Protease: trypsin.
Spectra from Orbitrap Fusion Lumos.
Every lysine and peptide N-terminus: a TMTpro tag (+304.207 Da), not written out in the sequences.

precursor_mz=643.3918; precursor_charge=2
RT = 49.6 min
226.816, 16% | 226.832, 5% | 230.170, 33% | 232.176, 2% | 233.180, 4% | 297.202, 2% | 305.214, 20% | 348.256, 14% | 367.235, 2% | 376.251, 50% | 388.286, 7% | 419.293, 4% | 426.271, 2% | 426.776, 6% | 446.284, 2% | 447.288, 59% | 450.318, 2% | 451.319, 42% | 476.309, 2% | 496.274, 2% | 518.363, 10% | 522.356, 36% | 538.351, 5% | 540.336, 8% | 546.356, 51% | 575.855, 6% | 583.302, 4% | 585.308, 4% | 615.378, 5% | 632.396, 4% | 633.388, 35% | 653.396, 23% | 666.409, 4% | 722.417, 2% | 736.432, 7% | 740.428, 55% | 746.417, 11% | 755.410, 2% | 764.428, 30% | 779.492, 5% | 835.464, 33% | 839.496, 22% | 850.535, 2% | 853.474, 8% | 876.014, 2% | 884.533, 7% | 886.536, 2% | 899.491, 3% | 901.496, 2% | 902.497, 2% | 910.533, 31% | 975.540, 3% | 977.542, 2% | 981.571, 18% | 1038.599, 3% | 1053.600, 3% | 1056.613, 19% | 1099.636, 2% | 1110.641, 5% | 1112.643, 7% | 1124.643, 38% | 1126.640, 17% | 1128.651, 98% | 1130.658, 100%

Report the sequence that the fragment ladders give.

With a charge of 2+, the precursor at m/z 643.3918 amounts to 1284.769 Da as a neutral molecule.

y series (read from the C-terminus; start 19.018, water plus a proton):
y1 451.319: +432.301 = K(+304.21)
y2 522.356: +71.037 = A
y3 653.396: +131.040 = M
y4 740.428: +87.032 = S
y5 839.496: +99.068 = V
y6 910.533: +71.037 = A
End of the y ladder to MH+: 375.24 = A with the terminal +304.21

b series | from N-terminus | start H+ (1.007):
b1 376.251: +375.244 = A with the terminal +304.21
b2 447.288: +71.037 = A
b3 546.356: +99.068 = V
b4 633.388: +87.032 = S
b5 764.428: +131.040 = M
b6 835.464: +71.036 = A
Last b -> MH+ - H2O (whole peptide): 432.30 = K(+304.21)

This spectrum was matched to AAVSMAK, which has a computed mass of 1284.772 Da.

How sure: confident
Fragment ions: 305.21 (cleaved tag); 348.26 (a1); 376.25 (b1); 419.29 (a2); 447.29 (b2); 451.32 (y1); 518.36 (a3); 522.36 (y2); 546.36 (b3); 615.38 (b4-18); 633.39 (b4); 653.40 (y3); 722.42 (y4-18); 736.43 (a5); 740.43 (y4); 746.42 (b5-18); 764.43 (b5); 835.46 (b6); 839.50 (y5); 910.53 (y6)